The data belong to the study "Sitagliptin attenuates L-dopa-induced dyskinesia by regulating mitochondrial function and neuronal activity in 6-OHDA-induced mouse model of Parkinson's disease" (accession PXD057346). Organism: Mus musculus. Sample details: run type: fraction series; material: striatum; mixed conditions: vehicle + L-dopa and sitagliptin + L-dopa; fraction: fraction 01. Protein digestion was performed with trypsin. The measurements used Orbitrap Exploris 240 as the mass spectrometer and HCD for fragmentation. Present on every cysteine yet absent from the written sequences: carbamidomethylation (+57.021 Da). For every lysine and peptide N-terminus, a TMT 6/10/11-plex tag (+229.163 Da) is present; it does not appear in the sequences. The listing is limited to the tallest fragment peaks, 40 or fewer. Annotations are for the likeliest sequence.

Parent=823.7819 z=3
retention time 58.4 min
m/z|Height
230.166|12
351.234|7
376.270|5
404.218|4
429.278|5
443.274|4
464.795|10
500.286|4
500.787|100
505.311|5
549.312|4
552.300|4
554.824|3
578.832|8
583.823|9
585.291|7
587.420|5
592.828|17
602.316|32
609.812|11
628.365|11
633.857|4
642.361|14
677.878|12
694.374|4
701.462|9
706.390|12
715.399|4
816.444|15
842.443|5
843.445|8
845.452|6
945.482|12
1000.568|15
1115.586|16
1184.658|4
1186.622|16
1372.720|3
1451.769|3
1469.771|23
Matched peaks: 230.166 [tag ion] | 351.234 [b2++] | 404.218 [y4+] | 443.274 [b4++] | 500.787 [b5++] | 549.312 [b6++] | 583.823 [b7-H2O++] | 585.291 [y6-NH3+] | 587.420 [b1+] | 592.828 [b7++] | 602.316 [y6+] | 642.361 [b8++] | 677.878 [b9++] | 701.462 [b2+] | 706.390 [b10++] | 715.399 [y7+] | 816.444 [y8+] | 945.482 [y9+] | 1000.568 [b5+] | 1115.586 [y11+] | 1184.658 [b7+] | 1186.622 [y12+] | 1372.720 [y14+] | 1451.769 [y15-H2O+] | 1469.771 [y15+]
Hits:
1. KNPSDPSVAGLETIPTATGR	almost certain, 99%
Modified residues: only the fixed ones | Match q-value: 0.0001 | Residues whose order the peaks leave open: P3-S4, P15-T16, A17-R20